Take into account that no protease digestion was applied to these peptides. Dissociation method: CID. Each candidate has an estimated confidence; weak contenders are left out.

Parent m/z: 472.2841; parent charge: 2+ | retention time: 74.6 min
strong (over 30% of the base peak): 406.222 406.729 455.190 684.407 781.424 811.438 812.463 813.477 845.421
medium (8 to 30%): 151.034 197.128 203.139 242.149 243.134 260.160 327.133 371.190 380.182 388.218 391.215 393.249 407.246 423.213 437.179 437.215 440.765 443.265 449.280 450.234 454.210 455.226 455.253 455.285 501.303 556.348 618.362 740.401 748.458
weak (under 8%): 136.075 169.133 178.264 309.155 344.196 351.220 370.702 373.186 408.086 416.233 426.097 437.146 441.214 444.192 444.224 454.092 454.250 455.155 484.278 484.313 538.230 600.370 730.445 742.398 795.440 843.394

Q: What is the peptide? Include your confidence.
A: FPVVLQQI (0.99)

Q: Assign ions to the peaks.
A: 260.160 y2 | 388.218 y3 | 501.303 y4 | 600.370 y5 | 344.196 b3 | 443.265 b4 | 556.348 b5 | 684.407 b6 | 812.463 b7 | 242.149 y2-H2O | 243.134 y2-NH3 | 371.190 y3-NH3 | 484.278 y4-NH3 | 795.440 b7-NH3

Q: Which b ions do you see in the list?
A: b3, b4, b5, b6 and b7.

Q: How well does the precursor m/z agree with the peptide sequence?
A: The m/z should be 472.2842 in theory, so the error is -0.2 ppm.

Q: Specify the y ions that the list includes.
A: y2, y3, y4 and y5.